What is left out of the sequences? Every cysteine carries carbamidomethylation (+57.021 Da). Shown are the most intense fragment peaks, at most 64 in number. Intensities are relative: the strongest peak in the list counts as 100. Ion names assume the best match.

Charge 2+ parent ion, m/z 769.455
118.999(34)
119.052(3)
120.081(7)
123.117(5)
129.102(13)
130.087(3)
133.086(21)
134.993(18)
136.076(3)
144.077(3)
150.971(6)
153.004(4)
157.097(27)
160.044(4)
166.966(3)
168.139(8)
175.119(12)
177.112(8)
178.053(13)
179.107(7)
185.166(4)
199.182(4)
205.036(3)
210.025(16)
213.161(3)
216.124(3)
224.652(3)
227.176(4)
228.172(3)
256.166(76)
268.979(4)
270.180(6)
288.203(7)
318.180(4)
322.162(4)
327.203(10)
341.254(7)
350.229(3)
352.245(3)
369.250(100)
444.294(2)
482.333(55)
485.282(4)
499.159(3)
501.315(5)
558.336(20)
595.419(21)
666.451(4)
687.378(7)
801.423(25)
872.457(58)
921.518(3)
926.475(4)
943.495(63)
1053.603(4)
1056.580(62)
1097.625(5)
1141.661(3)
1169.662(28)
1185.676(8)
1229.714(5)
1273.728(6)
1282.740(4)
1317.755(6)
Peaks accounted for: 175.119 y_1 +R; 288.203 y_2 +L; 444.294 y_4 +GV; 501.315 y_5 +G; 558.336 y_6 +G; 687.378 y_7 +E; 801.423 y_8 +N; 872.457 y_9 +A; 943.495 y_10 +A; 1056.580 y_11 +L; 1169.662 y_12 +I; 1282.740 y_13 +I; 157.097 b_1 +[Carbamyl]-I; 256.166 b_2 +V; 369.250 b_3 +I; 482.333 b_4 +I; 595.419 b_5 +L; 666.451 b_6 +A; 926.475 y_10-NH3; 129.102 a_1; 228.172 a_2; 341.254 a_3; 185.166 internal VI-CO; 199.182 internal II-CO; 213.161 internal VI; 227.176 internal II; 270.180 internal GVL; 327.203 internal GGVL
Assignment: [Carbamyl]-IVIILAANEGGGVLR (prob. 90%)
Modifications: carbamylation on the N-terminus
Monoisotopic mass: 1536.8988 Da
Matched intensity: 73%
Source protein: Probable alpha-1,6-mannosyltransferase MNN10 (MNN10, P50108)
Protein positions: 122-136
Taxon: Saccharomyces cerevisiae
Neutral mass: 1536.895 Da
Order taken from the database: G12-V13

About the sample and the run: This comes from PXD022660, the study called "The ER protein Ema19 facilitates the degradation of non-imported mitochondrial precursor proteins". The study covers Chlamydomonas reinhardtii and Saccharomyces cerevisiae. The study asks how the ER membrane protein Ema19 affects the fate of mitochondrial precursor proteins that fail to be imported in yeast. The sample: material: cell lysate; medium: full medium with 2% glucose; extract: GFP-Trap co-immunoprecipitation, on-bead tryptic digest. The proteins had been digested by trypsin. MS instrument: Q Exactive HF. Multiply charged fragments may be listed at their singly charged m/z, since the data were charge-deconvoluted.